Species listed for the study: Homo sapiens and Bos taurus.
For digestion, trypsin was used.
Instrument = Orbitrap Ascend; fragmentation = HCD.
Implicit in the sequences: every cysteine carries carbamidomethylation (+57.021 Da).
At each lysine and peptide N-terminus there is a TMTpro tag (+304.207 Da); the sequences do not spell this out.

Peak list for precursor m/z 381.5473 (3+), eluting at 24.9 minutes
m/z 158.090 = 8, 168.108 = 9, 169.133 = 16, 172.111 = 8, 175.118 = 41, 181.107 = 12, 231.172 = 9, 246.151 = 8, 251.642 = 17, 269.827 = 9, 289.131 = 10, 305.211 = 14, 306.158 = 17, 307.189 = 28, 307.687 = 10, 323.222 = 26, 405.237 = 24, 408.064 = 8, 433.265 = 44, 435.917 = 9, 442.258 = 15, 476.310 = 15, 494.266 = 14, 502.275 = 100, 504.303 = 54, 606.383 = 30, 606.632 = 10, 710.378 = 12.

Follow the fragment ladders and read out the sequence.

Precursor at m/z 381.5473 and 3+, hence neutral mass 1141.620 Da.

In the y series, reading runs from the C-terminus and begins at water plus a proton (19.018):
y1 175.118: +156.100 = R
y2 306.158: +131.040 = M
y4 502.275: +196.117 = a gap consistent with P + V
y6 710.378: +208.103 = a gap consistent with A + H
The last y ion falls 432.25 short of MH+, which corresponds to Q with the terminal +304.21

b ions read from the N-terminal end; the starting point is a proton (1.007):
b1 433.265: +432.258 = Q with the terminal +304.21
b2 504.303: +71.038 = A

b 504.303 plus y 502.275 differs from the neutral mass plus two protons by 137.06 = H

What the steps support is QAH[gap 196.117]MR; they leave the rest open.

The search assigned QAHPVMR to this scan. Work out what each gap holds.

PV accounts for the 196.117 gap (calc. 196.121).
Total: 1141.635 Da calculated, 1141.620 Da from the precursor.

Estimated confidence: firm, 98%
Interpreted peaks: 175.118 = y1, 306.158 = y2, 502.275 = y4, 251.642 = y4^2, 710.378 = y6, 433.265 = b1, 504.303 = b2, 158.090 = y1-17, 289.131 = y2-17, 476.310 = a2, 305.211 = cleaved tag